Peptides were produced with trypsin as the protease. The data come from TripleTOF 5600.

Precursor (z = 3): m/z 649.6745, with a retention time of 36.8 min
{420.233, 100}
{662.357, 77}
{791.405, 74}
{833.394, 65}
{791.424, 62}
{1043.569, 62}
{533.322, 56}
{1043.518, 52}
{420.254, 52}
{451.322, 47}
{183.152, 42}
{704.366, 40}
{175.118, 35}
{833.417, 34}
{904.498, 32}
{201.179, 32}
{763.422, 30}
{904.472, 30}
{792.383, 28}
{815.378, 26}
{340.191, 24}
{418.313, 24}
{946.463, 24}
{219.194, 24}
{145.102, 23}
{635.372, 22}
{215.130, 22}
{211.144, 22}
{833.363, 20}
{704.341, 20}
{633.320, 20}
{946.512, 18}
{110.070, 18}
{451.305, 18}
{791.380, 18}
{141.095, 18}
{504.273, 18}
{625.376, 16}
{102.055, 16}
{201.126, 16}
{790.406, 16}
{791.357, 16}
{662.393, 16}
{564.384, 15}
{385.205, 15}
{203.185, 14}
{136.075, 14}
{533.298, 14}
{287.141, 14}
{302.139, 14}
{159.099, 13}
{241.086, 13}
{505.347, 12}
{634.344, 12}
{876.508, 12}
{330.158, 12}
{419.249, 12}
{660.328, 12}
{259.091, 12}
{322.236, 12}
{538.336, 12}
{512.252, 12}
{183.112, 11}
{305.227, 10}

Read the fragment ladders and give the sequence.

Since the precursor at m/z 649.6745 has charge 3+, its neutral mass is 1946.002 Da.

Here is the y series, read from the C-terminus and starting from water plus a proton (19.018):
y1 175.118: +156.100 = R
y? 504.273: +329.155 = residues left unassigned
y? 633.320: +129.047 = E
y? 704.366: +71.046 = A
y? 833.394: +129.028 = E
y? 1043.518: +210.124 = possibly L/I + P (order not shown)
The gap from the last y ion to the whole peptide (MH+) is 903.49, which corresponds to residues left unassigned

b series from the N-terminal end, starting value H+ (1.007):
b1 420.233: +419.226 = D with the terminal +304.21
b2 533.322: +113.089 = L/I
b3 662.357: +129.035 = E
b4 791.405: +129.048 = E
b5 904.498: +113.093 = L/I

Combined: (+304.21)-DLEEL[gap 210.124]EAE[gap 329.155]R. These steps give only the mass of each gap. Read L as L or I.

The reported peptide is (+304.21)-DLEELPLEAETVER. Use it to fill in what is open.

- PL: calculated 210.137, observed 210.124
- TVE: calculated 329.159, observed 329.155
The whole peptide comes to 1946.015 Da, against 1946.002 measured.

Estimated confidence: 99%
Peak labels:
175.118	y1
504.273	y4
633.320	y5
704.366	y6
833.394	y7
1043.518	y9
420.233	b1
533.322	b2
662.357	b3
791.405	b4
904.498	b5
815.378	y7-H2O
102.055	immonium E